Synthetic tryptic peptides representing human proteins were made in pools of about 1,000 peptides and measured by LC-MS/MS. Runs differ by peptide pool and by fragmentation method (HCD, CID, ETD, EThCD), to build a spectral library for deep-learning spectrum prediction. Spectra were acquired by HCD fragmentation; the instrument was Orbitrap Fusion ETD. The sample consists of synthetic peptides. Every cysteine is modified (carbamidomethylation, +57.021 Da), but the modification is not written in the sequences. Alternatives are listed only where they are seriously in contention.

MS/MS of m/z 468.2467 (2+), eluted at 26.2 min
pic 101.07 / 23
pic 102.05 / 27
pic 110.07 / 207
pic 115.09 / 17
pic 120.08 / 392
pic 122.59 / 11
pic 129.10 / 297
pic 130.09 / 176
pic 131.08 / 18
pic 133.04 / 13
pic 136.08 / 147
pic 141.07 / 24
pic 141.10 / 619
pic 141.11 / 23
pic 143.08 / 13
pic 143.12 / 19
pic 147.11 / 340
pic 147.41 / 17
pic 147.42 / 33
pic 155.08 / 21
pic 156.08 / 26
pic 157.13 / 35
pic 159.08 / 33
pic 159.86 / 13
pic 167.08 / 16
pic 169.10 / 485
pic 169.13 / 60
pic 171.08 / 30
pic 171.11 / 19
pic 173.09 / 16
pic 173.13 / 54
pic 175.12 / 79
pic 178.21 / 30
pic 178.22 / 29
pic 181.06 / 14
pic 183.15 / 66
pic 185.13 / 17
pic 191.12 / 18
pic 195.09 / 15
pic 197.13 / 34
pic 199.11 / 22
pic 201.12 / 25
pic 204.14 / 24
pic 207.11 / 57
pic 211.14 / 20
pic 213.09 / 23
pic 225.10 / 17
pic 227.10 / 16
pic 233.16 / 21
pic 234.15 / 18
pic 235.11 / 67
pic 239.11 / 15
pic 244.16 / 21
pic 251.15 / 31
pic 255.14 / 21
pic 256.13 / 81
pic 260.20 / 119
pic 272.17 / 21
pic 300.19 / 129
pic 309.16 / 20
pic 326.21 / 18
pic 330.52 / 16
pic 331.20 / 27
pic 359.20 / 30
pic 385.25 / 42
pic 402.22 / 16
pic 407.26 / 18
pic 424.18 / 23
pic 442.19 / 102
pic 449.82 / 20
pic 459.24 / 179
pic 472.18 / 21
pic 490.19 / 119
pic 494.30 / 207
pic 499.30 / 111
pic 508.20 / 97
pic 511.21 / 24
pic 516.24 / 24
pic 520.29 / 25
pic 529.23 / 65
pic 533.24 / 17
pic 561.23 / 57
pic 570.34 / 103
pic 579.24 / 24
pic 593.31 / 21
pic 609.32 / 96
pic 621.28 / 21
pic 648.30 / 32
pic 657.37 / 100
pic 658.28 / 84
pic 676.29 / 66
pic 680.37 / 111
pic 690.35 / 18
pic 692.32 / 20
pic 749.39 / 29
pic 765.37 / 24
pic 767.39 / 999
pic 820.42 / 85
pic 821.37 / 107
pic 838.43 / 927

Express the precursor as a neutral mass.
Computed: 934.479 Da. Method: (m/z − 1.00728) × 2.

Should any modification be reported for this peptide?
No, none to report.

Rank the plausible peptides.
PASADSFIK
Probability: 99%
Alternatives: none in contention

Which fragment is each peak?
120.08 imm. F, 129.10 y1-18, 130.09 y1-17, 131.08 int(AS-28), 141.07 int(AS-18), 141.10 a2, 147.11 y1, 159.08 int(AS), 169.10 b2, 207.11 int(SF-28), 235.11 int(SF), 256.13 b3, 260.20 y2, 309.16 b4-18, 407.26 y3, 424.18 b5-18, 442.19 b5, 459.24 parent-18^2, 494.30 y4, 511.21 b6-18, 529.23 b6, 609.32 y5, 648.30 a7, 658.28 b7-18, 676.29 b7, 680.37 y6, 749.39 y7-18, 767.39 y7, 820.42 y8-18, 838.43 y8

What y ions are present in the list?
y1, y2, y3, y4, y5, y6, y7 and y8.

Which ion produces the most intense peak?
It is y7 at m/z 767.39: the last 7 residues (SADSFIK), charge 1+.

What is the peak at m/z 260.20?
m/z 260.20 represents y2, namely the last 2 residues (IK), charge 1+.

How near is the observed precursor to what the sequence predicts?
By calculation the m/z is 468.2453, which means an error of +3.0 ppm.